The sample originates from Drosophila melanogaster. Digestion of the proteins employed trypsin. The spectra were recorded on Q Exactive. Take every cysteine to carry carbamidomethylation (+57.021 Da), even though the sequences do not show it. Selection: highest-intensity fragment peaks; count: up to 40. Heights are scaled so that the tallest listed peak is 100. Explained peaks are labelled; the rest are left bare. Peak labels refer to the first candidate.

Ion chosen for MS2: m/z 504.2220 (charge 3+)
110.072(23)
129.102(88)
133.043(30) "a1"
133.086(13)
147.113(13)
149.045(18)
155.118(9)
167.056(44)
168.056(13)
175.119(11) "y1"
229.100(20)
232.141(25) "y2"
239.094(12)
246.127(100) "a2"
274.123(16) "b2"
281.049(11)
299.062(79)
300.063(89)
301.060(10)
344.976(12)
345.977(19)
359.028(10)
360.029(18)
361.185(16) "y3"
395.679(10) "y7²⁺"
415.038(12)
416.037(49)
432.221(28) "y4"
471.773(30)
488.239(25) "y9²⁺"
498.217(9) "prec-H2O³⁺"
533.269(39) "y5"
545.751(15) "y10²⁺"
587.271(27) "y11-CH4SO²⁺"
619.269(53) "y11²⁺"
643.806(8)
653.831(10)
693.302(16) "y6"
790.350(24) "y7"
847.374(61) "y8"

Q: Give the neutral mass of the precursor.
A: 1509.644 Da = 3 × (m/z − 1.00728).

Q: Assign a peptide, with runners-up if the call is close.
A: CLM[+15.9949]DKGPCTAEGR
Reliability: 0.99

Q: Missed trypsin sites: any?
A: 1, on the C-terminal side of K5.

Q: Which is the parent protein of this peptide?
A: GEO07322p1 (Phk-3, Q9W0X2), residues 49 to 61.